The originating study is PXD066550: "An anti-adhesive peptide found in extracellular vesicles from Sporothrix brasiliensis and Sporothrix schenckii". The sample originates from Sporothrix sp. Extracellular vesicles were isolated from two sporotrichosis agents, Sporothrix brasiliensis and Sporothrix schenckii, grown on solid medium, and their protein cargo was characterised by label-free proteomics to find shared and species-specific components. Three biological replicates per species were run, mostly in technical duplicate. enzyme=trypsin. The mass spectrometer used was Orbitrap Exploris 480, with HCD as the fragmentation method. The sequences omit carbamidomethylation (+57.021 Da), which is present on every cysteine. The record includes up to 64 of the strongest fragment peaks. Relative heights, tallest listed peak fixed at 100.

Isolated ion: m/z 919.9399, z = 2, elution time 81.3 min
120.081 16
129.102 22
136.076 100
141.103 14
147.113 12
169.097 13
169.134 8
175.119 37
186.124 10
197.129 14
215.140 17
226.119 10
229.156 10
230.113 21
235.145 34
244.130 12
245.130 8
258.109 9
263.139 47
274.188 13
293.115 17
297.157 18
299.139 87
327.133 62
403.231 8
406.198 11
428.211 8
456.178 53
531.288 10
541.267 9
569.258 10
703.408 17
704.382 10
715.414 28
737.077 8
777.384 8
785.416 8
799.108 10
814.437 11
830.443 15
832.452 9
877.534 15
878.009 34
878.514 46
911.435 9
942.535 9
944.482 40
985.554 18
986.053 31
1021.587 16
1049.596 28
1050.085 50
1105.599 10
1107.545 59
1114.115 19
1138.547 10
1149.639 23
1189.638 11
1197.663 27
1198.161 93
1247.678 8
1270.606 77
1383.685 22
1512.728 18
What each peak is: 136.08 imm Y | 175.12 y1 | 230.11 QE-CO internal | 258.11 QE internal | 274.19 y2 | 293.12 YE internal | 299.14 a2 | 327.13 b2 | 403.23 y3 | 406.20 YEI internal | 456.18 b3 | 531.29 y4 | 541.27 a4 | 569.26 b4 | 715.41 y6 | 830.44 y7 | 944.48 y8 | 1107.55 y9 | 1270.61 y10 | 1383.69 y11 | 1512.73 y12
Best match: YYEIYYNDALQEVR 0.90
Modifications: none | Calculated mass: 1837.8523 Da | Precursor error: +7.0 ppm | Explained intensity: 47% | Backbone bonds with an ion: 11 of 13 | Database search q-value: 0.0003 | Residues whose order the peaks leave open: A9-L10